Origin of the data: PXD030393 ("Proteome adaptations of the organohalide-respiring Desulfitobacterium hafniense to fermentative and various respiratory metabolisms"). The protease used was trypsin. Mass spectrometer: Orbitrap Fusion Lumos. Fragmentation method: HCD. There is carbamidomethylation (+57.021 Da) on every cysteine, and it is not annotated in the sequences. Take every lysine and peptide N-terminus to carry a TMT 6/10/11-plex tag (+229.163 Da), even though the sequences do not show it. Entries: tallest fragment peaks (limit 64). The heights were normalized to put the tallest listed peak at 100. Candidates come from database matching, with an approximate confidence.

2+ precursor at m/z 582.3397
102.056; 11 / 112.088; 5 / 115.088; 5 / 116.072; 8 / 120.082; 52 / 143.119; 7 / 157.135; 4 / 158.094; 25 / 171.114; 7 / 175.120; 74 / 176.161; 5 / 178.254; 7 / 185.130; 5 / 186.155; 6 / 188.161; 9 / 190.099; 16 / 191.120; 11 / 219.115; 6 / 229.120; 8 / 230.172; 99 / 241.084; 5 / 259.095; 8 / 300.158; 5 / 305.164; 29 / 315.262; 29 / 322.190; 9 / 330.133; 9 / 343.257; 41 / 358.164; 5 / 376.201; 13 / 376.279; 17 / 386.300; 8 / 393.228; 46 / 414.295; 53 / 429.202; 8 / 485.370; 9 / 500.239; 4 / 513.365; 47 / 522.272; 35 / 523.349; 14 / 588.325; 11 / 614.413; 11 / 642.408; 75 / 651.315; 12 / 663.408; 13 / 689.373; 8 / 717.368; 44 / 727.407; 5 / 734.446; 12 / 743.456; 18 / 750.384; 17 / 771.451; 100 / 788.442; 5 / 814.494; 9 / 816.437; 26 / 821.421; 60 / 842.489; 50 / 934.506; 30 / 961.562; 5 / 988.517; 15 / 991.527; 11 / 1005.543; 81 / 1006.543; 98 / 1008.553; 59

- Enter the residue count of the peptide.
  Number of residues: 8.

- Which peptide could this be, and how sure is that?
  LAVEEAFR
P(correct): 99%

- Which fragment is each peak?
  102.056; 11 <immonium E> / 112.088; 5 <immonium R-NH3> / 115.088; 5 <?> / 116.072; 8 <?> / 120.082; 52 <immonium F> / 143.119; 7 <AV-CO internal> / 157.135; 4 <?> / 158.094; 25 <y1-NH3+> / 171.114; 7 <AV internal> / 175.120; 74 <y1+> / 176.161; 5 <?> / 178.254; 7 <?> / 185.130; 5 <?> / 186.155; 6 <?> / 188.161; 9 <?> / 190.099; 16 <?> / 191.120; 11 <AF-CO internal> / 219.115; 6 <AF internal> / 229.120; 8 <VE internal> / 230.172; 99 <tag ion> / 241.084; 5 <EE-H2O internal> / 259.095; 8 <EE internal> / 300.158; 5 <AVE internal> / 305.164; 29 <y2-NH3+> / 315.262; 29 <a1+> / 322.190; 9 <y2+> / 330.133; 9 <EEA internal> / 343.257; 41 <b1+> / 358.164; 5 <VEE internal> / 376.201; 13 <y3-NH3+> / 376.279; 17 <?> / 386.300; 8 <a2+> / 393.228; 46 <y3+> / 414.295; 53 <b2+> / 429.202; 8 <AVEE internal> / 485.370; 9 <a3+> / 500.239; 4 <?> / 513.365; 47 <b3+> / 522.272; 35 <y4+> / 523.349; 14 <?> / 588.325; 11 <?> / 614.413; 11 <a4+> / 642.408; 75 <b4+> / 651.315; 12 <y5+> / 663.408; 13 <?> / 689.373; 8 <?> / 717.368; 44 <?> / 727.407; 5 <?> / 734.446; 12 <?> / 743.456; 18 <a5+> / 750.384; 17 <y6+> / 771.451; 100 <b5+> / 788.442; 5 <?> / 814.494; 9 <a6+> / 816.437; 26 <?> / 821.421; 60 <y7+> / 842.489; 50 <b6+> / 934.506; 30 <?> / 961.562; 5 <?> / 988.517; 15 <?> / 991.527; 11 <?> / 1005.543; 81 <?> / 1006.543; 98 <?> / 1008.553; 59 <?>

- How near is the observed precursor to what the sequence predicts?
  The deviation from the calculated m/z of 582.3347 is +8.5 ppm.

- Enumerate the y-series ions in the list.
  y1, y2, y3, y4, y5, y6 and y7.

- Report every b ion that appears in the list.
  b1, b2, b3, b4, b5 and b6.